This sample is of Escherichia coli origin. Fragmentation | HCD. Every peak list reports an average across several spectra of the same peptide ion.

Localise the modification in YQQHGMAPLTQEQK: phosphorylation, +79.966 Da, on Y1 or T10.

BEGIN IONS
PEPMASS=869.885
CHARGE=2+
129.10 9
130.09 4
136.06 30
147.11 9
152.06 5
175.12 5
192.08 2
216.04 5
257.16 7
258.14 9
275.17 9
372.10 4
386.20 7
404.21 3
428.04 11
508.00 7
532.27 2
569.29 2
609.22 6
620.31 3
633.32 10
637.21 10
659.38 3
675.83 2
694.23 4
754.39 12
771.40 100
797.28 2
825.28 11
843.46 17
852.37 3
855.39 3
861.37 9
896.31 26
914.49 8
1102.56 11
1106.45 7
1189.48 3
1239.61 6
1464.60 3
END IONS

It is Y1, and not T10, that fits b6 at 825.28, y7 at 843.46 and b7 at 896.31. The modification is on Y1: Y(+79.97)QQHGMAPLTQEQK.

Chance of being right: 0.99
Fragment ions:
m/z 147.11: y1
m/z 275.17: y2
m/z 404.21: y3
m/z 532.27: y4
m/z 633.32: y5
m/z 843.46: y7
m/z 914.49: y8
m/z 1102.56: y10
m/z 1239.61: y11
m/z 620.31: y11²⁺
m/z 372.10: b2
m/z 637.21: b4
m/z 694.23: b5
m/z 825.28: b6
m/z 896.31: b7
m/z 1106.45: b9
m/z 1464.60: b12
m/z 129.10: y1-H2O
m/z 130.09: y1-NH3
m/z 257.16: y2-H2O
m/z 258.14: y2-NH3
m/z 386.20: y3-H2O
m/z 675.83: y12-NH3²⁺
m/z 1189.48: b10-H2O
m/z 216.04: a1
m/z 609.22: a4
m/z 797.28: a6
m/z 861.37: p-NH3²⁺
m/z 569.29: internal PLTQE